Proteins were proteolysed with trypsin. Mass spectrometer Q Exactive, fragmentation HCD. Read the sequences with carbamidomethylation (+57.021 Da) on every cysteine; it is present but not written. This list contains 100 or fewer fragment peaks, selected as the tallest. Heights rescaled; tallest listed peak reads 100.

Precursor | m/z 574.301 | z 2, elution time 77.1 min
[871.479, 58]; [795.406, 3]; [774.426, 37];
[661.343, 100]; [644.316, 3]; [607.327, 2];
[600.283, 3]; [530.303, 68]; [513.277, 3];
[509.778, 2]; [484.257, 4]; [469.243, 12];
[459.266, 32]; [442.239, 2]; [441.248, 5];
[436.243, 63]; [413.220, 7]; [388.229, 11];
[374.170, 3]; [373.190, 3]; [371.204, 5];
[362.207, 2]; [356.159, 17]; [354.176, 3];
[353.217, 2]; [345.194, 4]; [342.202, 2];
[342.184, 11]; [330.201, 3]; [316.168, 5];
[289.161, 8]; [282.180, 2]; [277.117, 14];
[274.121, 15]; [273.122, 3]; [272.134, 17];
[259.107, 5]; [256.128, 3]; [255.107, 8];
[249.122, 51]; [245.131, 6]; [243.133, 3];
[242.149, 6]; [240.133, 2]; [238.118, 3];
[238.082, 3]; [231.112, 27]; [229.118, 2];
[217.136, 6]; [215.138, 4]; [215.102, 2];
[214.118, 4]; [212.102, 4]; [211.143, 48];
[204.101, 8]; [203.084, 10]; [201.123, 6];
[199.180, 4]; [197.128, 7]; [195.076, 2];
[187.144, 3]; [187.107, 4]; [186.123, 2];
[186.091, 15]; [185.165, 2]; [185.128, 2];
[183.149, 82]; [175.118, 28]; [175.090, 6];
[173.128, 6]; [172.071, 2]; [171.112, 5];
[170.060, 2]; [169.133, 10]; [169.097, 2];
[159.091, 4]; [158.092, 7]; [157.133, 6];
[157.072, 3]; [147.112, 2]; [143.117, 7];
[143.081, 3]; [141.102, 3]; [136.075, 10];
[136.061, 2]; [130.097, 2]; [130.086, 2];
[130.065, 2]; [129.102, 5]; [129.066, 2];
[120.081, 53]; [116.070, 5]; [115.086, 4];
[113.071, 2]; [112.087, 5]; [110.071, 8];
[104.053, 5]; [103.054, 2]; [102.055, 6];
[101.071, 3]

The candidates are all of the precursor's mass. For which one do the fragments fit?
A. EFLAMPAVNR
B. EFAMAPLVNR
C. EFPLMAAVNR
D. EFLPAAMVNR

C.

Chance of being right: 0.99
Annotation:
* 102.055 = a1
* 104.053 = immonium M
* 112.087 = immonium R-NH3
* 115.086 = AA-CO internal
* 120.081 = immonium F
* 143.081 = AA internal
* 143.117 = AV-CO internal
* 158.092 = y1-NH3
* 171.112 = AV internal
* 175.090 = MA-CO internal
* 175.118 = y1
* 183.149 = PL-CO internal
* 186.123 = VN-CO internal
* 203.084 = MA internal
* 211.143 = PL internal
* 214.118 = VN internal
* 217.136 = LM-CO internal
* 242.149 = AAV internal
* 245.131 = LM internal
* 249.122 = a2
* 259.107 = b2-H2O
* 272.134 = y2-NH3
* 274.121 = MAA internal
* 277.117 = b2
* 289.161 = y2
* 316.168 = LMA internal
* 342.184 = PLM internal
* 356.159 = b3-H2O
* 371.204 = y3-NH3
* 373.190 = MAAV internal
* 374.170 = b3
* 388.229 = y3
* 413.220 = PLMA internal
* 436.243 = y8(2+)
* 442.239 = y4-NH3
* 459.266 = y4
* 469.243 = b4-H2O
* 484.257 = PLMAA internal
* 509.778 = y9(2+)
* 513.277 = y5-NH3
* 530.303 = y5
* 600.283 = b5-H2O
* 644.316 = y6-NH3
* 661.343 = y6
* 774.426 = y7
* 871.479 = y8